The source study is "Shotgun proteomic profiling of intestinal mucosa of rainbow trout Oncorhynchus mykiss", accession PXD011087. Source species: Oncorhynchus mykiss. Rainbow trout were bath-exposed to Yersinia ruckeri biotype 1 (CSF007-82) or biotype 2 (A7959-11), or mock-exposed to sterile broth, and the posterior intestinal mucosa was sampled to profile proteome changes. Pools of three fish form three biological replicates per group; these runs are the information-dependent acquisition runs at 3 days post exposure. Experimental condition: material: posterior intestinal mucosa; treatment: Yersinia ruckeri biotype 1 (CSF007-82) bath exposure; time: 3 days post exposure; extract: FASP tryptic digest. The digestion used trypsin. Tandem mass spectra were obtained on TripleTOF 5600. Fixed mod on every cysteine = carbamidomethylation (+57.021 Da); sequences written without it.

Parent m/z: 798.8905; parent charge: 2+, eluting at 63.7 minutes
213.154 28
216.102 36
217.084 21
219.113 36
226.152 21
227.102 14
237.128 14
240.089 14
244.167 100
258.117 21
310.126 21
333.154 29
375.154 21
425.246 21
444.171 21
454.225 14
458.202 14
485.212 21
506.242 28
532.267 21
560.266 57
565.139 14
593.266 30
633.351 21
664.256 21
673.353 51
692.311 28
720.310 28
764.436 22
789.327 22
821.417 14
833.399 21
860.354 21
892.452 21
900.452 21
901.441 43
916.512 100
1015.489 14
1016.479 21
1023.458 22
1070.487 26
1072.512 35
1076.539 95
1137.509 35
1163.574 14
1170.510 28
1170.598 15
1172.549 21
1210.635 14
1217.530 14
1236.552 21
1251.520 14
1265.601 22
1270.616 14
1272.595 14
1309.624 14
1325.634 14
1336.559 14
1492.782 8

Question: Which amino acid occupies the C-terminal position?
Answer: Lysine [K].

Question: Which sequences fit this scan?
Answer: AFNTSCPVSEFIPK (confidence 99%)

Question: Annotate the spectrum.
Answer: y2 at 244.167, y8 at 916.512, y9 at 1076.539, internal-PVSEF at 560.266, internal-PVSEFI at 673.353, b2 at 219.113, b3 at 333.154, y5 at 633.351, b8-NH3 at 860.354, y10 at 1163.574

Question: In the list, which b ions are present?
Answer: b2 and b3.